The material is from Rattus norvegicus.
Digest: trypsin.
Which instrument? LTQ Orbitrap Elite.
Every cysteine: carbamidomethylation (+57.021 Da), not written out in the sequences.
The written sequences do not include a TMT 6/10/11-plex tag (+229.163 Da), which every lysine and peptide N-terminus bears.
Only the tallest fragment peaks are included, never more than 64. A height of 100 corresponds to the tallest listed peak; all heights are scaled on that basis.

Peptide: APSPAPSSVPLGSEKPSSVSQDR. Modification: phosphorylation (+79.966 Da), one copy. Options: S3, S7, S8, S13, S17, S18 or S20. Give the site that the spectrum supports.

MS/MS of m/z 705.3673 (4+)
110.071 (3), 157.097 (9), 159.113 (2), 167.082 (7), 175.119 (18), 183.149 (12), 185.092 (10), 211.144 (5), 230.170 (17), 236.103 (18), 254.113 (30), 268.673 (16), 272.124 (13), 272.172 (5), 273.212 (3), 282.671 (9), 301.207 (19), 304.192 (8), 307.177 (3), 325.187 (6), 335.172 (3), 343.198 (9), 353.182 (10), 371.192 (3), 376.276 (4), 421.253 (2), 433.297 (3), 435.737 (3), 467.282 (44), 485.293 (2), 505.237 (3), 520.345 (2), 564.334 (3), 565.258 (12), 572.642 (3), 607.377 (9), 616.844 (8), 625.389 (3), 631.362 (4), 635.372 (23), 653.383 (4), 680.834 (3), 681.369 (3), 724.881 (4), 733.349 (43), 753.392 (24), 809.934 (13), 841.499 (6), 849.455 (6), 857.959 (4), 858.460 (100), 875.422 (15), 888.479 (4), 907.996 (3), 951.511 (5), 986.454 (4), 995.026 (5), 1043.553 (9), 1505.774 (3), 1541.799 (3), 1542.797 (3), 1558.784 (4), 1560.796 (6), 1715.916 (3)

What is seen for b(3) at 565.258, b(5) at 733.349 and y(18)(2+) at 1043.553 fits S3 and does not fit S7. On the basis of b(3) at 565.258, b(5) at 733.349 and y(18)(2+) at 1043.553, the site that fits is S3, not S8. The fragment evidence, b(5) at 733.349, y(12)(2+) at 753.392 and y(14)(2+) at 858.460, agrees with S3 but not with S13. The site is S3, that is, APS[+79.9663]PAPSSVPLGSEKPSSVSQDR.

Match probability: 0.99
Identified fragments: y(1) (175.12) | y(4) (505.24) | y(8) (875.42) | y(9)(2+) (616.84) | y(10)(2+) (681.37) | y(11)(2+) (724.88) | y(12) (1505.77) | y(12)(2+) (753.39) | y(13)(2+) (809.93) | y(14) (1715.92) | y(14)(2+) (858.46) | y(14)(3+) (572.64) | y(15)(2+) (908.00) | y(16)(2+) (951.51) | y(17)(2+) (995.03) | y(18)(2+) (1043.55) | b(1) (301.21) | b(3) (565.26) | b(5) (733.35) | y(14)-H2O(2+) (849.46) | b(3)-H3PO4 (467.28) | b(4)-H3PO4 (564.33) | b(5)-H3PO4 (635.37) | b(8)-H2O (986.45) | a(1) (273.21) | int PS-CO (157.10) | int PS-H2O (167.08) | int PL-CO (183.15) | int PS (185.09) | int PL (211.14) | int PSS-H2O (254.11) | int PSS (272.12) | int PAPS (353.18) | int PSSV (371.19) | int GSEK (631.36) | int PLGSEK (841.50) | intact tag (230.17)